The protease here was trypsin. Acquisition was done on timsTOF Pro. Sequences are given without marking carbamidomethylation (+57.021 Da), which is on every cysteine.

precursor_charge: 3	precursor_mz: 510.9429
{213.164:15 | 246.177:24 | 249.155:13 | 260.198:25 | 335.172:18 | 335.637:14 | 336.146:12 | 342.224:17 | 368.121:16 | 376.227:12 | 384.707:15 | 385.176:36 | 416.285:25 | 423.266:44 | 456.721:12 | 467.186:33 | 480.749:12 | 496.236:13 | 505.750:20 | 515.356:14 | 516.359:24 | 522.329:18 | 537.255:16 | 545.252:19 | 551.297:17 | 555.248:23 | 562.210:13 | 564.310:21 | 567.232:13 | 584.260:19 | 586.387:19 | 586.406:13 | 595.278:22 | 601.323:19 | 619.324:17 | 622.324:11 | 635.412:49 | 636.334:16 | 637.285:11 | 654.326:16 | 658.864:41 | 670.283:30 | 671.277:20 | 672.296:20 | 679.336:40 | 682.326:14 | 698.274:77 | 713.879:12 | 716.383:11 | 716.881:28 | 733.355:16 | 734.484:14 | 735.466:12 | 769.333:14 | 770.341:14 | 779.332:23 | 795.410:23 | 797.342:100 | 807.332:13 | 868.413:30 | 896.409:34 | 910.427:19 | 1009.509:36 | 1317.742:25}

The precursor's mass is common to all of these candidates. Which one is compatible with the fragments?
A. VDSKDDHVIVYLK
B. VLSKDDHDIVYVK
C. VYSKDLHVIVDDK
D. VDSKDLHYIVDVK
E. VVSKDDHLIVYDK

Option: A; peptide: VDSKDDHVIVYLK. Matched b and y ions stand at 12 for A, 5 for B, 1 for C, 6 for D and 1 for E.

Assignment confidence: 0.99
Fragment matches: y2 (260.20), y3 (423.27), y4 (522.33), y5 (635.41), y6 (734.48), y9²⁺ (551.30), y11²⁺ (658.86), y12²⁺ (716.38), b5 (545.25), b7 (797.34), b8 (896.41), b9 (1009.51), b7-H2O (779.33), a8 (868.41), internal-DDH (368.12), internal-DDHV (467.19)